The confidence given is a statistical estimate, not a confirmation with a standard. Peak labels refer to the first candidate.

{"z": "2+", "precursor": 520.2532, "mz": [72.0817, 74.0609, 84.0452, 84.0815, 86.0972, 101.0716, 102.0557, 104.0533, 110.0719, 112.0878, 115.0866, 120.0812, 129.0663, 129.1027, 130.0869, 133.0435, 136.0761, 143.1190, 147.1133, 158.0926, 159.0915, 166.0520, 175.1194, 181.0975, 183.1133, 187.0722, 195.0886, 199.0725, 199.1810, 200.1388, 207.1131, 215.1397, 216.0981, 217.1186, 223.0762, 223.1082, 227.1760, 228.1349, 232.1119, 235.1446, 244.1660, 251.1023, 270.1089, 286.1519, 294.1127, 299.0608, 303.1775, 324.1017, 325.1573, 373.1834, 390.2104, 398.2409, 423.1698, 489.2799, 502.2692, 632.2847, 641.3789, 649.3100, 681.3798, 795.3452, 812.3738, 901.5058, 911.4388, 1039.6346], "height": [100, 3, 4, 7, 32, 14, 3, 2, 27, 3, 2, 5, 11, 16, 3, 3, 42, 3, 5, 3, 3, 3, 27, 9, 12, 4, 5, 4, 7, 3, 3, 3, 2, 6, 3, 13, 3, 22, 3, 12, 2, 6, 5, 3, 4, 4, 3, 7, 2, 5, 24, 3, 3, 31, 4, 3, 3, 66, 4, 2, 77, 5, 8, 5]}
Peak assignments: [(175.1194, "y1 +R"), (303.1775, "y2 +Q"), (390.2104, "y3 +S"), (489.2799, "y4 +V"), (649.3100, "y5 +C[Carbamidomethyl]"), (325.1573, "y5(2+)"), (812.3738, "y6 +Y"), (911.4388, "y7 +V"), (129.0663, "b2 +GA"), (228.1349, "b3 +V"), (158.0926, "y1-17"), (286.1519, "y2-17"), (795.3452, "y6-17"), (373.1834, "b4-18"), (632.2847, "b6-18"), (101.0716, "a2"), (200.1388, "a3"), (216.0981, "internal SQ"), (324.1017, "internal YC[Carbamidomethyl]"), (423.1698, "internal VYC[Carbamidomethyl]"), (72.0817, "V immonium"), (84.0452, "Q-17 immonium"), (112.0878, "R-17 immonium"), (133.0435, "C(cam) immonium"), (136.0761, "Y immonium")]
Best match: GAVYC[Carbamidomethyl]VSQR - very strong
Modifications: carbamidomethylation on C5; Molecular formula: C43H70N14O14S; Calculated mass: 1038.4917 Da; Backbone bonds with an ion: 7 of 8; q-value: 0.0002; Neutral mass: 1038.492 Da; Stretches of unproven order: G1-A2

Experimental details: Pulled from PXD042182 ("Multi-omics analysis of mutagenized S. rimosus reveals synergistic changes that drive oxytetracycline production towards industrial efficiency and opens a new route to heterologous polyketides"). The sample was obtained from Streptomyces rimosus subsp. rimosus. Recorded for this sample: material: cells. Enzyme used for proteolysis: trypsin. Instrument: Q Exactive HF. Note that fragments of known charge are reported as if singly charged.